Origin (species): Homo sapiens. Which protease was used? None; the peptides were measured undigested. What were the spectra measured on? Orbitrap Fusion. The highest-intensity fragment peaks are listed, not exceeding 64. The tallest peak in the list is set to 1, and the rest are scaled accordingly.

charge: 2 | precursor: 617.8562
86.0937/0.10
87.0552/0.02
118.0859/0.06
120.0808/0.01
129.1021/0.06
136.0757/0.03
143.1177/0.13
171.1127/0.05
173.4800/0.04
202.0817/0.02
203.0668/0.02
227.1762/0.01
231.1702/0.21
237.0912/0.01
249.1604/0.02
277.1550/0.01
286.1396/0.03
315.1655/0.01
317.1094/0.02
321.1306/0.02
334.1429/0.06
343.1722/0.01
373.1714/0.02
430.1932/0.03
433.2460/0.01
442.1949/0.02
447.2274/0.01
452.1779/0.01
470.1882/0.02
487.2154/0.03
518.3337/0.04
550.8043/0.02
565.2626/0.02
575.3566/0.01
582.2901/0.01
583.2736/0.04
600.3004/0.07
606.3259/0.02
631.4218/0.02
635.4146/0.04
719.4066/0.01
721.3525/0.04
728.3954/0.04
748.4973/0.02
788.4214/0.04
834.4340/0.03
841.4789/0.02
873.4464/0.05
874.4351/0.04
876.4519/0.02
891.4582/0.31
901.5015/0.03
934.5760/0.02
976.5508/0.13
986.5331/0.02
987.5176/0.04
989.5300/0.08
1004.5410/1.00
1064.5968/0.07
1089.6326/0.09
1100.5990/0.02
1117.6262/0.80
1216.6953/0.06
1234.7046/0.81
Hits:
1. GLDSNLKYILV, probability 0.99
Chemical formula: C57H95N13O17; Precursor mass error: +0.8 ppm; Source protein: MAX gene-associated protein (MGA, Q8IWI9); Neutral mass: 1233.698 Da; Stretches of unproven order: G1-L2
Fragment matches: 1004.5410 = b9, 1234.7046 = precursor, 1117.6262 = b10, 891.4582 = b8, 231.1702 = y2, 143.1177 = a2, 976.5508 = a9, 1089.6326 = a10, 1064.5968 = y9, 600.3004 = b6, 118.0859 = y1, 171.1127 = b2, 873.4464 = b8-H2O, 518.3337 = LKYI internal, 874.4351 = b8-NH3, 583.2736 = b6-NH3, 987.5176 = b9-NH3, 728.3954 = b7, 635.4146 = y5, 286.1396 = b3, 430.1932 = LDSN internal, 136.0757 = immonium Y, 487.2154 = b5, 986.5331 = b9-H2O, 317.1094 = DSN internal, 550.8043 = b10-NH3++, 748.4973 = y6, 470.1882 = b5-NH3, 202.0817 = SN internal, 87.0552 = immonium N, 249.1604 = YI-CO internal, 1100.5990 = b10-NH3, 373.1714 = b4, 203.0668 = DS internal, 582.2901 = b6-H2O, 277.1550 = YI internal, 227.1762 = IL internal, 315.1655 = SNL internal
Looks chimeric with: VLLSPDYLPAM(ox), 2+, precursor 617.82. Ions: 237.0912 = y2, 334.1429 = y3, 447.2274 = y4, 788.4214 = b7, 901.5015 = b8